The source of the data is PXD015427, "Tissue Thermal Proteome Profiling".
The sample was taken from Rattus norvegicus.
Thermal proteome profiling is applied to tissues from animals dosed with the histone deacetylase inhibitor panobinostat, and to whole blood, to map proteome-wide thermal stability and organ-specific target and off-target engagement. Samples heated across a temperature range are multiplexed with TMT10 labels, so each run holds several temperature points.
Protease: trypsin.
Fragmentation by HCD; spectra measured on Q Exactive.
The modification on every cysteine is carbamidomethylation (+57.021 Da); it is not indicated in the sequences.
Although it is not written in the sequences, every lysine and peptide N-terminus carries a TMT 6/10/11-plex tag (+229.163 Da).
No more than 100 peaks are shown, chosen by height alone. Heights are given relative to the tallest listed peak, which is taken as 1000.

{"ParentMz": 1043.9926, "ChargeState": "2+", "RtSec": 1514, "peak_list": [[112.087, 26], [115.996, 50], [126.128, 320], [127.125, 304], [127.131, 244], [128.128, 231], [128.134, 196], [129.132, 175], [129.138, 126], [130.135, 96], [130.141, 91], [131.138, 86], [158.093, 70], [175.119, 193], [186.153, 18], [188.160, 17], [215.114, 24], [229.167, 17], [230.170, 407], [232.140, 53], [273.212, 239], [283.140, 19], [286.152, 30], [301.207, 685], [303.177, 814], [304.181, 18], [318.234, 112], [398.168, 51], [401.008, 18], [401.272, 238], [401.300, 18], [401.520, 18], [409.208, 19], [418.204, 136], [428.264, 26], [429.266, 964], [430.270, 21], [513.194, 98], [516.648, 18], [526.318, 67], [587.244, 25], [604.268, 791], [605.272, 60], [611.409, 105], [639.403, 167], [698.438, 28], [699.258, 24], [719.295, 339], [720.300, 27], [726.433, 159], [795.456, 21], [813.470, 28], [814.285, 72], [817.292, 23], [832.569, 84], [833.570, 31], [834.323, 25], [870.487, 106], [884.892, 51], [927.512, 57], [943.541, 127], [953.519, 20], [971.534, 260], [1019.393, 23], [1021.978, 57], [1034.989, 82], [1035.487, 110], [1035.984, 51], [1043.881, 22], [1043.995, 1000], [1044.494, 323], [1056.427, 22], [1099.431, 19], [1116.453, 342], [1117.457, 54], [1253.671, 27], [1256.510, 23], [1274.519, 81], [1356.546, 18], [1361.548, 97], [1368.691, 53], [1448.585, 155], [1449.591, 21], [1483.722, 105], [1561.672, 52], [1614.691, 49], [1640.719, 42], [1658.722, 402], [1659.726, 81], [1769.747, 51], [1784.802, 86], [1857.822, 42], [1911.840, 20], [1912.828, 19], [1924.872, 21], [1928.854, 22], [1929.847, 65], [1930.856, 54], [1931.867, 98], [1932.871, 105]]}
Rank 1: AQPLSSGTPGQDDGEDAGR
Probability correct: 99%
Molecular formula: C81[13C]4H136N25[15N]O35 | Error: -2.8 ppm | Backbone bonds with an ion: 16 of 18 | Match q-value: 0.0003 | Order taken from the database: G10-Q11, G14-E15
Fragment annotation: 1043.995 p(2+); 429.266 b2; 303.177 y3; 604.268 y6; 301.207 b1; 230.170 cleaved tag; 1658.722 y17; 1116.453 y11; 719.295 y7; 1044.494 p(2+) isotope; 126.128 reporter; 127.125 reporter; 971.534 b8; 127.131 reporter; 273.212 a1; 401.272 a2; 128.128 reporter; 128.134 reporter; 175.119 y1; 129.132 reporter; 639.403 b4; 726.433 b5; 1448.585 y15; 418.204 y4; 943.541 a8; 129.138 reporter; 1035.487 p-H2O(2+) isotope; 870.487 b7; 611.409 a4; 1483.722 b13; 513.194 internal PGQDD; 1361.548 y14; 130.135 reporter; 130.141 reporter; 131.138 reporter; 1784.802 b16; 1034.989 p-H2O(2+); 1659.726 y17 isotope; 1274.519 y13; 158.093 y1-NH3; 526.318 b3; 605.272 y6 isotope; 1117.457 y11 isotope; 1368.691 b12; 232.140 y2; 1561.672 y16; 1035.984 p-H2O(2+) 2nd isotope; 398.168 internal PGQD; 884.892 y18-H2O(2+); 1769.747 y18-NH3; 1640.719 y17-H2O; 286.152 y3-NH3; 698.438 a5; 813.470 b6; 1253.671 b11; 720.300 y7 isotope; 112.087 R-NH3 immonium; 587.244 y6-NH3; 834.323 y8; 215.114 y2-NH3; 817.292 y8-NH3; 1019.393 y10; 1256.510 y13-H2O; 1449.591 y15 isotope; 795.456 b6-H2O; 430.270 b2 isotope; 953.519 b8-H2O; 1099.431 y11-NH3; 283.140 internal PGQ; 304.181 y3 isotope